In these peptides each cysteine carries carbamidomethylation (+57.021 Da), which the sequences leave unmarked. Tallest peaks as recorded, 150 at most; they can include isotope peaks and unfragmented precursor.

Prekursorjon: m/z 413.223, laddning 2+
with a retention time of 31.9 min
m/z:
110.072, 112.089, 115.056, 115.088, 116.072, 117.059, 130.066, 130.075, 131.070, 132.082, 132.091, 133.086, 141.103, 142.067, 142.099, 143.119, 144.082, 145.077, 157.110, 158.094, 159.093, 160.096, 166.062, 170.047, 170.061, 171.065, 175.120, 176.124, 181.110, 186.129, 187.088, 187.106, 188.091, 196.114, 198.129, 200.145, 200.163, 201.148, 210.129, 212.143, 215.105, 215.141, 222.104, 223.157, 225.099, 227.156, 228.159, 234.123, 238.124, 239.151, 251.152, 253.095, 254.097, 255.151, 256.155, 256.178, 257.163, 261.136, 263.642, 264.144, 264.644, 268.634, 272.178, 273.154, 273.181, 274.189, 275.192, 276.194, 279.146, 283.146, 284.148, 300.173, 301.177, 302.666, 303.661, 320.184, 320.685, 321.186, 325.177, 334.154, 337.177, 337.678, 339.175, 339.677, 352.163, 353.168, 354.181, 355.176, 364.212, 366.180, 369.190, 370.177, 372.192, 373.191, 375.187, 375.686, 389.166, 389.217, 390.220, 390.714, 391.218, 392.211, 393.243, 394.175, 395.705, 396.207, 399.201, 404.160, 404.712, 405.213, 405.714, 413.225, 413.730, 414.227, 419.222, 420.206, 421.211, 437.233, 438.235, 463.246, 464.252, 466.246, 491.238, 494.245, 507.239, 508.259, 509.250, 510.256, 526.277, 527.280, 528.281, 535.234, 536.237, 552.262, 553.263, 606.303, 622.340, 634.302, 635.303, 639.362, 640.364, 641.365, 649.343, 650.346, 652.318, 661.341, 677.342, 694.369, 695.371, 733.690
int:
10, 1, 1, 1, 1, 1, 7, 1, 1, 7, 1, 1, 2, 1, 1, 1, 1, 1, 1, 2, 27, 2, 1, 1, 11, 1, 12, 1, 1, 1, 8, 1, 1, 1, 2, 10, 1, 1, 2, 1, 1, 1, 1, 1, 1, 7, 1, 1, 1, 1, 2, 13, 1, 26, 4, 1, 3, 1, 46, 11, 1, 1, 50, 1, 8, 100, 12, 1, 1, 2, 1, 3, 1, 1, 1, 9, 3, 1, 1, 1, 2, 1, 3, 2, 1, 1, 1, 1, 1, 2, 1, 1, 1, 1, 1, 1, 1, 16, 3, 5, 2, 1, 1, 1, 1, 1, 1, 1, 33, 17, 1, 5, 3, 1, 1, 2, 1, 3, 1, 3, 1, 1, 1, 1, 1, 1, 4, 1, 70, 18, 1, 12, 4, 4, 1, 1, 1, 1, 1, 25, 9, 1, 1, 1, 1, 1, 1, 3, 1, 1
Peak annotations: 110.072 is imm H | 112.089 is imm R-NH3 | 157.110 is y1-H2O | 158.094 is y1-NH3 | 159.093 is imm W | 160.096 is imm W iso1 | 175.120 is y1 | 176.124 is y1 iso1 | 215.105 is internal DV | 223.157 is internal IH-CO | 225.099 is internal HD-CO | 251.152 is internal IH | 253.095 is internal HD | 254.097 is internal HD iso1 | 256.178 is y2-H2O | 257.163 is y2-NH3 | 263.642 is y4(2+) | 264.144 is y4(2+) iso1 | 264.644 is y4(2+) iso2 | 272.178 is a2 | 273.181 is a2 iso1 | 274.189 is y2 | 275.192 is y2 iso1 | 276.194 is y2 iso2 | 300.173 is b2 | 301.177 is b2 iso1 | 320.184 is y5(2+) | 320.685 is y5(2+) iso1 | 321.186 is y5(2+) iso2 | 352.163 is internal HDV | 353.168 is internal HDV iso1 | 366.180 is internal IHD | 372.192 is y3-NH3 | 373.191 is y3-NH3 iso1 | 389.217 is y3 | 390.220 is y3 iso1 | 404.712 is p-NH3(2+) | 405.213 is p-NH3(2+) iso1 | 405.714 is p-NH3(2+) iso2 | 413.225 is p(2+) | 413.730 is p(2+) iso1 | 419.222 is b3-H2O | 437.233 is b3 | 438.235 is b3 iso1 | 509.250 is y4-NH3 | 510.256 is y4-NH3 iso1 | 526.277 is y4 | 527.280 is y4 iso1 | 528.281 is y4 iso2 | 552.262 is b4 | 553.263 is b4 iso1 | 622.340 is y5-NH3 | 639.362 is y5 | 640.364 is y5 iso1 | 641.365 is y5 iso2
Putative IDs:
1) WIHDVR: firm
Modifications: none
Explained intensity: 77%
Protein: Arrestin domain-containing protein 1 (ARRDC1, Q8N5I2)

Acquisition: The sample was prepared from Homo sapiens. The digest was prepared with trypsin. For these spectra the fragmentation method was HCD.